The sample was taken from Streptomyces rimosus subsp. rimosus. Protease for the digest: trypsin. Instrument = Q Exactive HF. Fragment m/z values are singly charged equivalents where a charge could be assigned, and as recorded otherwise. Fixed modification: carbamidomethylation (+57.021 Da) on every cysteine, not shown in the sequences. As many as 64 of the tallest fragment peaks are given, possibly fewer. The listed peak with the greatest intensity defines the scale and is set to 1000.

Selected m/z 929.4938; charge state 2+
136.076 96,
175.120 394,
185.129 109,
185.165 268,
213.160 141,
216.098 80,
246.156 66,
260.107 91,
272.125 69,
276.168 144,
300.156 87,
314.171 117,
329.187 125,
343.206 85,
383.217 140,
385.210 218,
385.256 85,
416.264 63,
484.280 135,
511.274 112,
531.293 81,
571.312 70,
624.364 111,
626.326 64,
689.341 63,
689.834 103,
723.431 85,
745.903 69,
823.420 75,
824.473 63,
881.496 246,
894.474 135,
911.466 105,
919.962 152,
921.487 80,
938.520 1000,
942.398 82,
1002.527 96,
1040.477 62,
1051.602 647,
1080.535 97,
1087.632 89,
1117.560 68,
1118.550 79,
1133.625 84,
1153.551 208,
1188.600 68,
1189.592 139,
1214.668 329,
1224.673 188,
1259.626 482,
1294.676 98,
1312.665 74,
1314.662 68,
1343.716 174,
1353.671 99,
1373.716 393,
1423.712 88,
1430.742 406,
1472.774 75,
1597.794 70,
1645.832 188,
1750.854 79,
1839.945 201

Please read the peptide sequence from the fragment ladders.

The precursor's neutral mass is 1856.973 Da, given m/z 929.4938 and charge 2+.

Reading from the C-terminal end, the y series starts at water plus a proton (19.018):
y1 175.120: +156.102 = R
y2 246.156: +71.036 = A
y3 383.217: +137.061 = H
y4 511.274: +128.057 = Q
y5 624.364: +113.090 = L/I
y6 723.431: +99.067 = V
y7 824.473: +101.042 = T
y8 881.496: +57.023 = G
y9 938.520: +57.024 = G
y10 1051.602: +113.082 = L/I
y11 1214.668: +163.066 = Y
y12 1343.716: +129.048 = E
y13 1430.742: +87.026 = S
y 1645.832: +215.090 = a gap, perhaps N + T, or Q + S
Spacing between the final y ion and MH+: 212.15 = a gap, perhaps L/I + V

Putting the steps together: (212.15 Da)(215.090 Da)SEYLGGTVLQHAR. This is not a full sequence. Any L could be I.

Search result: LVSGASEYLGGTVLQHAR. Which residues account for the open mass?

212.15 Da is LV, whose residues add up to 212.152.
215.090 Da is SGA, whose residues add up to 215.091.
Calculated mass 1856.974 Da; observed 1856.973 Da.

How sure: 99%
Fragment annotation: y9+ (938.520); y10+ (1051.602); y13+ (1430.742); y1+ (175.120); y11+ (1214.668); a2+ (185.165); y8+ (881.496); y16+ (1645.832); y12+ (1343.716); b2+ (213.160); y3+ (383.217); y4+ (511.274); y5+ (624.364); immonium Y (136.076); y6+ (723.431); y9-NH3+ (921.487); internal SGA (216.098); y16++ (823.420); b12-H2O+ (1117.560); y2+ (246.156); y7+ (824.473)